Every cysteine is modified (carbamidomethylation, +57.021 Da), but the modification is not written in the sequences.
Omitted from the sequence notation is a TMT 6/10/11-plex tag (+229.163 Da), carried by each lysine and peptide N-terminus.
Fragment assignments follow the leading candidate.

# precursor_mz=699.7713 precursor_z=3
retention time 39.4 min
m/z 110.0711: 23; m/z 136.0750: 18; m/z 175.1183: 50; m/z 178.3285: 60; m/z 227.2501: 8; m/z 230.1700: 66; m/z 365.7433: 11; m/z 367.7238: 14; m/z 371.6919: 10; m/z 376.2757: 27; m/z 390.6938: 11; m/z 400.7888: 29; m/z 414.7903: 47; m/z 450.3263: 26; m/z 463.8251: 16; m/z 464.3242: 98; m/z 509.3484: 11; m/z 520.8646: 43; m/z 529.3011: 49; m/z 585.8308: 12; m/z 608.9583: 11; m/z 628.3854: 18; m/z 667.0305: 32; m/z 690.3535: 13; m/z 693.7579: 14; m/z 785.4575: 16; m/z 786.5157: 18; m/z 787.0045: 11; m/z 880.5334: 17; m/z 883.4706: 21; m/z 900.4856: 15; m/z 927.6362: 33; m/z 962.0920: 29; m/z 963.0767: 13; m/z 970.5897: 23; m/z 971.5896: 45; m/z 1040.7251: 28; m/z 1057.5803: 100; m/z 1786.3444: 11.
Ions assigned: y1 (175.1183), y4^2 (367.7238), y7 (1057.5803), y7^2 (529.3011), y8^2 (585.8308), b4^2 (414.7903), b5 (927.6362), b5^2 (464.3242), b6 (1040.7251), b6^2 (520.8646), b12^2 (962.0920), p-H2O^3 (693.7579), internal PPEKSD (883.4706), tag ion (230.1700)
Assignment: KAGLVIPPEKSDR
Match confidence: 90%
Mods: only the fixed ones | Calculated mass: 2096.2926 Da | Precursor mass error: -0.3 ppm | Matched intensity: 55% | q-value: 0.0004 | Species: Homo sapiens

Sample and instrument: The sample was obtained from Homo sapiens. Proteins were cut into peptides with trypsin. Spectra were acquired by HCD fragmentation; the instrument was Orbitrap Fusion Lumos.